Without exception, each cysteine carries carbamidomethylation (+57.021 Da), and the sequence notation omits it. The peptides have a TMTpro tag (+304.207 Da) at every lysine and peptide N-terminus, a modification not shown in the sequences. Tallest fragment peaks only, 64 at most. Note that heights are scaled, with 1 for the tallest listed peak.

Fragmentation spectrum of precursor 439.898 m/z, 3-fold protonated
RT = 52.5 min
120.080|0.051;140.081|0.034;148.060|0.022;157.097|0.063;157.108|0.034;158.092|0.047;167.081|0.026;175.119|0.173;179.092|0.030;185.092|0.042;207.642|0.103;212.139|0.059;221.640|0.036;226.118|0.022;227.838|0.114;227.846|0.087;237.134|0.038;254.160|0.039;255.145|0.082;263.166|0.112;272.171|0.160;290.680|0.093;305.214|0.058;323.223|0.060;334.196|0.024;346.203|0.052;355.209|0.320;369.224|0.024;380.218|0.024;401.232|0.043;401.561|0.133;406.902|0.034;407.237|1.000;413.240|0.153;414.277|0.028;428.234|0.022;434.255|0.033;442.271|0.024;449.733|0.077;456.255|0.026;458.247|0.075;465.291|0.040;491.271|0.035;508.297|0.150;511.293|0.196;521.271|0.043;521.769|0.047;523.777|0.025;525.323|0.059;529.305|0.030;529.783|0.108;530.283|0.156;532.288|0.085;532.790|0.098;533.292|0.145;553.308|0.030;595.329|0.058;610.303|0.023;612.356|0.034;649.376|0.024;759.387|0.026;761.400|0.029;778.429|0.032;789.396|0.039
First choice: HS[Phospho]PSPRPR
Assignment confidence: 0.90
Other candidates: HSPS[Phospho]PRPR (0.10)
Same sequence; the site is what is uncertain.
Modified residues: phosphorylation on S2
Chemical formula: C47[13C]7H90N17[15N]2O17P
Share of listed intensity explained: 54%
Backbone bonds with an ion: 6 of 7
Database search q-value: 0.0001
From protein: Serine/arginine repetitive matrix protein 1 (SRRM1, Q8IYB3)
Residues: 682-689
Measured neutral mass: 1316.672 Da
Residues the ladder does not order: P5-R6
Fragment assignments (top candidate): internal PS-28 = 157.097 | y(1)-18 = 157.108 | y(1)-17 = 158.092 | internal PS-18 = 167.081 | y(1) = 175.119 | internal PS = 185.092 | b(1)^2+ = 221.640 | y(2)-18 = 254.160 | y(2)-17 = 255.145 | y(4)^2+ = 263.166 | y(2) = 272.171 | intact tag = 305.214 | y(6)-18^2+ = 346.203 | y(6)^2+ = 355.209 | precursor-98^3+ = 407.237 | a(1) = 414.277 | b(1) = 442.271 | y(4)-17 = 508.297 | b(2)-98 = 511.293 | y(4) = 525.323 | y(5)-17 = 595.329 | y(5) = 612.356 | y(7)-98 = 778.429

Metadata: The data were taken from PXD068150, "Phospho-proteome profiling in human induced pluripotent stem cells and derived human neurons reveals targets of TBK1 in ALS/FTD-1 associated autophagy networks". Derived from Homo sapiens. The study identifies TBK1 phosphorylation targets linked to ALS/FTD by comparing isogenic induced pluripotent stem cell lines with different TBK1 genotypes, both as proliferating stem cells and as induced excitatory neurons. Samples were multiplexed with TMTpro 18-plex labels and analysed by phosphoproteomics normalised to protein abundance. The sample: method: TMTpro 18-plex, Orbitrap HCD MS2. The protease used was trypsin. The fragments were produced by HCD.